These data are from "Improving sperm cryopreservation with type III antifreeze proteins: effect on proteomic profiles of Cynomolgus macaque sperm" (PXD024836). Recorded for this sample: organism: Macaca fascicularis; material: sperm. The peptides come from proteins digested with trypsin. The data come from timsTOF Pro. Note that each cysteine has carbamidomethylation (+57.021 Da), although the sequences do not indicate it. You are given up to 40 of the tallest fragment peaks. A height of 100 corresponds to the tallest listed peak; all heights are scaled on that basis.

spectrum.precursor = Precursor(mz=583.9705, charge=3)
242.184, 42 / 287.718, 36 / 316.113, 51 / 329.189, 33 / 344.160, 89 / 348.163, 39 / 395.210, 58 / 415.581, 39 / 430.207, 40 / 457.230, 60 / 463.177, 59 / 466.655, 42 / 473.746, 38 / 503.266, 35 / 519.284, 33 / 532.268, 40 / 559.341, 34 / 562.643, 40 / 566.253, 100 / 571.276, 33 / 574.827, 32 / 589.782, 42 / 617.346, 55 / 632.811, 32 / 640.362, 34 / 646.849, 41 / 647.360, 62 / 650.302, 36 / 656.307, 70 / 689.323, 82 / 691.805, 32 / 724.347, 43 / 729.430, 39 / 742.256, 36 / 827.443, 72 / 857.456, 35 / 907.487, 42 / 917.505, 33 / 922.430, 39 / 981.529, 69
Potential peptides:
1. PM[Oxidation]VNPTLGVHEADLLK (confidence 65%)
2. another sequence or form (confidence 35%)
Neutral mass: 1748.890 Da
Labelled peaks: 242.184 y2-H2O, 316.113 int. EAD, 344.160 b3, 559.341 y5, 562.643 precursor-CH4SO³⁺, 656.307 b6, 689.323 b13²⁺, 907.487 y8-NH3, 981.529 y9